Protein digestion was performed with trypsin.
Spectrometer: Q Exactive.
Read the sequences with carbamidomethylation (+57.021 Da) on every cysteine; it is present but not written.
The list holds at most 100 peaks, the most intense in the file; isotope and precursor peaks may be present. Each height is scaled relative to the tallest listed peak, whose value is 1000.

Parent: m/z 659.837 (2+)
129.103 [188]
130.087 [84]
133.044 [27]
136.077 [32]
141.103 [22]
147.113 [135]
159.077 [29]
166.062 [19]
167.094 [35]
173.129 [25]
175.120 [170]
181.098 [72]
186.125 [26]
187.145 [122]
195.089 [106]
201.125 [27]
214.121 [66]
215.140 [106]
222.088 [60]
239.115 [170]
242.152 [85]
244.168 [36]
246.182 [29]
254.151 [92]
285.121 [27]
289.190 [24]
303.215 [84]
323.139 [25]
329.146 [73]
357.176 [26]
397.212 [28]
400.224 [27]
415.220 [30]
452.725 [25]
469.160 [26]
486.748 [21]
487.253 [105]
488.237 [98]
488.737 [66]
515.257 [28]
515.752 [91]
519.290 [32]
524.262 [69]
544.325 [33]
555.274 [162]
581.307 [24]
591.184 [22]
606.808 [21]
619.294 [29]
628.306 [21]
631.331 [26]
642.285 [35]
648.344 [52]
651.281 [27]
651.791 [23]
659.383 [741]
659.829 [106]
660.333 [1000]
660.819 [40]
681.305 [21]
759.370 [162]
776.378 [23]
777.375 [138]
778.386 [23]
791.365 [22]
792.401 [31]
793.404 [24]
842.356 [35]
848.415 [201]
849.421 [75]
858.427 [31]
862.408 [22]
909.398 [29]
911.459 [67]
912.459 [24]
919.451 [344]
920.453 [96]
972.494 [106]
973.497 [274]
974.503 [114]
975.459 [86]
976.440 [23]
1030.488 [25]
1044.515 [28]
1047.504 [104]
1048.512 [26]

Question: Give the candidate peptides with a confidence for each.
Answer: {"ASLQAAEETDRK": "secure"}

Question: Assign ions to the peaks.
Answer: 147.113 [y1], 303.215 [y2], 519.290 [y4], 777.375 [y6], 848.415 [y7], 919.451 [y8], 1047.504 [y9], 524.262 [y9^2], 159.077 [b2], 400.224 [b4], 129.103 [y1-H2O], 130.087 [y1-NH3], 759.370 [y6-H2O], 1030.488 [y9-NH3], 515.257 [y9-H2O^2], 515.752 [y9-NH3^2], 254.151 [b3-H2O], 244.168 [a3], 849.421 [y7 13C], 920.453 [y8 13C], 1048.512 [y9 13C]

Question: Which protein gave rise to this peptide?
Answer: Protein arginine N-methyltransferase 1.5 (PMRT15, Q8GWT4), residues 380 to 391; it is shared, with other genes numbering 3.

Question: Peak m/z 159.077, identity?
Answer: m/z 159.077 represents b2, namely the first 2 residues (AS), charge 1+.